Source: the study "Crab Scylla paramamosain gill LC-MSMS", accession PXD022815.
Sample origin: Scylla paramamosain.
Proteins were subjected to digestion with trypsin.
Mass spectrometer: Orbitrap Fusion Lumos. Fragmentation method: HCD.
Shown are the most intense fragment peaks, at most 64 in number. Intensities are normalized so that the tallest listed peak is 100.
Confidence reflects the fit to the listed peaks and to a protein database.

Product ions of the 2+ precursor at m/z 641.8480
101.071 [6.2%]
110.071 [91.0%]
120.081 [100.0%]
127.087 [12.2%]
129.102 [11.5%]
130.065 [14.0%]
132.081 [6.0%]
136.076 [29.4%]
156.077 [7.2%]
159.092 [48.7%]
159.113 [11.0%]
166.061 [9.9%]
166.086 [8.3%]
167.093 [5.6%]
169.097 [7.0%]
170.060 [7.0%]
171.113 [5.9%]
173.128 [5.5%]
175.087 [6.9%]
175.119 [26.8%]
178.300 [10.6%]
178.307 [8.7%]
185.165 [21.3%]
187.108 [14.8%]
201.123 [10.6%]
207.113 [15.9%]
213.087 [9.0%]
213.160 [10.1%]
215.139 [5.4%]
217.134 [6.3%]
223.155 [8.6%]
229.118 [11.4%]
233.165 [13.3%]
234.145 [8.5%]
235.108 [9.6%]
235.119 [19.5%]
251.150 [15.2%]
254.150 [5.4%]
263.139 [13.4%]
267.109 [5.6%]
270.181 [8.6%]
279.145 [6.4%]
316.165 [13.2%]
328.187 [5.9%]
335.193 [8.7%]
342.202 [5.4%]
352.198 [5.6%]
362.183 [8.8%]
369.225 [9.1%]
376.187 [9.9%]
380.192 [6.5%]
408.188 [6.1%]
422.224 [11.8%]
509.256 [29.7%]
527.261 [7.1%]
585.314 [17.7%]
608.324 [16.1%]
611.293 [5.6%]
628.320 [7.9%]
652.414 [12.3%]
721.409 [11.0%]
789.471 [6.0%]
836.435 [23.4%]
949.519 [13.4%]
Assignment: VSFLDLVSSTSK, 0.99
Molecular formula: C57H95N13O20
Monoisotopic mass: 1281.6816 Da
Precursor error: -0.1 ppm
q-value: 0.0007
Organism: Scylla paramamosain
Observed mass: 1281.681 Da
Residues whose order the peaks leave open: V1-S2, S11-K12
Fragment assignments: imm. F (120.081) | y1-H2O (129.102) | a2 (159.113) | b2-H2O (169.097) | b2 (187.108) | y2 (234.145) | b3-H2O (316.165) | internal DLV (328.187) | y3 (335.193) | internal LDL (342.202) | internal FLD (376.187) | y4 (422.224) | y5 (509.256) | y6 (608.324) | y7 (721.409) | y8 (836.435) | y9 (949.519)